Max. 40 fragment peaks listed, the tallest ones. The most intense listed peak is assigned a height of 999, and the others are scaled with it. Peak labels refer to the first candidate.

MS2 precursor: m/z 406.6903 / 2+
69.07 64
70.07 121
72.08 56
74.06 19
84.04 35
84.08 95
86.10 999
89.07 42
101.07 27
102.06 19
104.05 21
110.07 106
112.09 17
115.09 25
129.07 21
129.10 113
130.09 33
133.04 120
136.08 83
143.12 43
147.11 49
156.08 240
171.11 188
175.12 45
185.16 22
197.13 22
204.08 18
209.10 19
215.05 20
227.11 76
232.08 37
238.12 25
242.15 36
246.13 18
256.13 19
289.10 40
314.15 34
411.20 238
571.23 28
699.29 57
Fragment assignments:
imm(P): 70.07
imm(L/I): 86.10
int(GA-CO): 101.07
imm(H): 110.07
int(GA): 129.07
imm(C(cam)): 133.04
a2: 143.12
y1: 156.08
b2: 171.11
int(AC(+57.02)-CO): 204.08
y2-H2O: 209.10
y2: 227.11
int(AC(+57.02)): 232.08
int(PSA-H2O): 238.12
b3: 242.15
int(PSA): 256.13
int(GAC(+57.02)): 289.10
y3: 314.15
y4: 411.20
y5: 571.23
y7: 699.29
Candidate peptides:
1. IGAC(+57.02)PSAH, probability 99%
Monoisotopic mass: 811.3647 Da
Mass error: +1.7 ppm
Explained intensity: 76%
Cleavages seen: 7 of 7
Protein match: Prosaposin (PSAP, P07602)
Protein positions: 479-486
Taxon: Homo sapiens
Residues the ladder does not order: none

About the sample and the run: Material from Homo sapiens was analysed. Sample details: material: cell line; strain: OVKATE. The fragments were produced by HCD.